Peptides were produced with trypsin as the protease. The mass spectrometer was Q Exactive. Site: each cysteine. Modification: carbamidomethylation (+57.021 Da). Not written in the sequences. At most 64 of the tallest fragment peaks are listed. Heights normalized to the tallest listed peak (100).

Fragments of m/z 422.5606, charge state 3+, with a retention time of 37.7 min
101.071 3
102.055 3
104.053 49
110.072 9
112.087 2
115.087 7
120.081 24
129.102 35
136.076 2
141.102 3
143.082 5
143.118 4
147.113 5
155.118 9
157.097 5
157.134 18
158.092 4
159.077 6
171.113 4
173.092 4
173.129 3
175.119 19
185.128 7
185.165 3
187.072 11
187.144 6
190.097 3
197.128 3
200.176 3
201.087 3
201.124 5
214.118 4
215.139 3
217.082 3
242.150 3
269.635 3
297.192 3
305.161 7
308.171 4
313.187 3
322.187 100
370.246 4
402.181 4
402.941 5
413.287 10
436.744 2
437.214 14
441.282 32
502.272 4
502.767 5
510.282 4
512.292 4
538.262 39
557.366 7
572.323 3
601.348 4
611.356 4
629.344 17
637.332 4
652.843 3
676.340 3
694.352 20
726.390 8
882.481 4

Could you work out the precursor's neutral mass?
1264.660 Da; that is (m/z − 1.00728) times 3.

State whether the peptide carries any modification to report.
No, none.

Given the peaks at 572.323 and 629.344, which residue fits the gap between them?
A residue mass of 57.021, that of glycine (G), matches the observed gap of 57.021.

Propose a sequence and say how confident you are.
KVAAAMGVTDFR - 0.99

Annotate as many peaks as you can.
104.05 is immonium M, 112.09 is immonium R-NH3, 115.09 is AA-CO internal, 120.08 is immonium F, 129.10 is GV-CO internal, 141.10 is b3-H2O++, 143.08 is AA internal, 143.12 is VA-CO internal, 157.10 is GV internal, 158.09 is y1-NH3, 171.11 is VA internal, 173.13 is VT-CO internal, 175.12 is y1, 200.18 is a2, 201.12 is VT internal, 214.12 is AAA internal, 217.08 is TD internal, 242.15 is VAA internal, 269.64 is y4++, 305.16 is y2-NH3, 313.19 is VAAA internal, 322.19 is y2, 370.25 is b4, 413.29 is a5, 437.21 is y3, 441.28 is b5, 538.26 is y4, 572.32 is b6, 601.35 is a7, 629.34 is b7, 637.33 is y5, 676.34 is y6-H2O, 694.35 is y6

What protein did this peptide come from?
7-cyano-7-deazaguanine synthase (queC, Q1CYI2), residues 49 to 60.